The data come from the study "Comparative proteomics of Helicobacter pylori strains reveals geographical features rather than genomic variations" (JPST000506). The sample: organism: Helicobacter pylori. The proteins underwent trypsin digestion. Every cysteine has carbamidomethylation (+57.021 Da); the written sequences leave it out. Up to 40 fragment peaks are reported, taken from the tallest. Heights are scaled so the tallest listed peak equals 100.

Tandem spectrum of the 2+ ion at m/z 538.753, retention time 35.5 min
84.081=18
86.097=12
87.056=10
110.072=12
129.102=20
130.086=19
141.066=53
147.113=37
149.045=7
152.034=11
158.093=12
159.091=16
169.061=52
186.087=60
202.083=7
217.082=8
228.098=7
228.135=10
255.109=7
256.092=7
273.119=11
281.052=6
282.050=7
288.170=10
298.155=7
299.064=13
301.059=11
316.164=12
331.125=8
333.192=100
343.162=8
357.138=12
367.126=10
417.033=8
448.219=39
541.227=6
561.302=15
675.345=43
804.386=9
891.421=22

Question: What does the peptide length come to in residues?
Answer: Residue count: 9.

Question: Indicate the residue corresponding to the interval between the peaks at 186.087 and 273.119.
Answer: Here the gap is 87.032, a match for serine (S) with its residue mass of 87.032.

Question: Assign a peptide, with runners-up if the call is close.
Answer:
1. ANSENLDWK: near certain, 99%

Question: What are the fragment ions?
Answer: 84.081 -> imm K-NH3 | 86.097 -> imm L/I | 87.056 -> imm N | 129.102 -> y1-H2O | 130.086 -> y1-NH3 | 147.113 -> y1 | 158.093 -> a2 | 159.091 -> imm W | 169.061 -> b2-NH3 | 186.087 -> b2 | 202.083 -> int. NS | 217.082 -> int. SE | 228.135 -> int. NL | 255.109 -> b3-H2O | 256.092 -> b3-NH3 | 273.119 -> b3 | 316.164 -> y2-NH3 | 331.125 -> int. NSE | 333.192 -> y2 | 343.162 -> int. NLD | 448.219 -> y3 | 561.302 -> y4 | 675.345 -> y5 | 804.386 -> y6 | 891.421 -> y7

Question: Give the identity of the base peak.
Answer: The ion at m/z 333.192 is y2, corresponding to the last 2 residues (WK), charge 1+.

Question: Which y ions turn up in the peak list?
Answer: y1, y2, y3, y4, y5, y6 and y7.

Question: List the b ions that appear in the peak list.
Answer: b2 and b3.

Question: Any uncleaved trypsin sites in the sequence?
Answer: No site was missed.